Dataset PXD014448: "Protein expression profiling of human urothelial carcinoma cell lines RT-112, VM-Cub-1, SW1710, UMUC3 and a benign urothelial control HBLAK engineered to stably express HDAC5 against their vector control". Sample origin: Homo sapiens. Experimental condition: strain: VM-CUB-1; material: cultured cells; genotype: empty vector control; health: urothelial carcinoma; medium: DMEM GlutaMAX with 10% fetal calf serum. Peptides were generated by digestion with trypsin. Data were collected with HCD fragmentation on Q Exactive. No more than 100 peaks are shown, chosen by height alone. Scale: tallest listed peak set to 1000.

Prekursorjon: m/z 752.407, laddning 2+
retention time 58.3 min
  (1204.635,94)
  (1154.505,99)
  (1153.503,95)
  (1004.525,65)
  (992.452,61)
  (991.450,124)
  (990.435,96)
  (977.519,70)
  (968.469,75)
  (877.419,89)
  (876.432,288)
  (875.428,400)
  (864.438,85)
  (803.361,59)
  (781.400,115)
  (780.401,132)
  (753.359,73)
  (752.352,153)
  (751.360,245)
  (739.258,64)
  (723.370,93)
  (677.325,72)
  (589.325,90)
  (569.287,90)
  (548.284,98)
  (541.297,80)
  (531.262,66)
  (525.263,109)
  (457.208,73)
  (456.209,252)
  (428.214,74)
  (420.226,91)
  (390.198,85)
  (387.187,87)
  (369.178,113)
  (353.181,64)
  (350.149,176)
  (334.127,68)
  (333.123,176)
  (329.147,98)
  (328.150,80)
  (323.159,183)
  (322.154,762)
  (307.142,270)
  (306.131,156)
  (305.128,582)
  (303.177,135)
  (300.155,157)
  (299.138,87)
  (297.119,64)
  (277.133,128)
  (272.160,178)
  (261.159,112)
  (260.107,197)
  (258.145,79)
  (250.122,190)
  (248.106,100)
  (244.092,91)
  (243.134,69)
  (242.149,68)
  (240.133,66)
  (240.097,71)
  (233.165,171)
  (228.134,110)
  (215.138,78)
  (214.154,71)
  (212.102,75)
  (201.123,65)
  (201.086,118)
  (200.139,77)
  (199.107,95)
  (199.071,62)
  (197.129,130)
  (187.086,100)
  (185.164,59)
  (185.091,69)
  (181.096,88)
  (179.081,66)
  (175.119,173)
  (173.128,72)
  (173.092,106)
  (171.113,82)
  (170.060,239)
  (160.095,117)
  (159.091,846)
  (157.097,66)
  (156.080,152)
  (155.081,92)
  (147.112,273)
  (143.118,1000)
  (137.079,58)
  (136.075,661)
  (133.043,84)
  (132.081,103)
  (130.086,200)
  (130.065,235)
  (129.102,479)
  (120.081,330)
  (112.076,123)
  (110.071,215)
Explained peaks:
129.102  y1-H2O
130.086  y1-NH3
143.118  a1
147.112  y1
171.113  b1
258.145  y2-NH3
272.160  a2
300.155  b2
369.178  b3-H2O
387.187  b3
569.287  b5-H2O
589.325  y5
1004.525  y9
1204.635  y11
Best hit: (+57.02)-IESLSSQLSNLQK
Certainty: low, 55%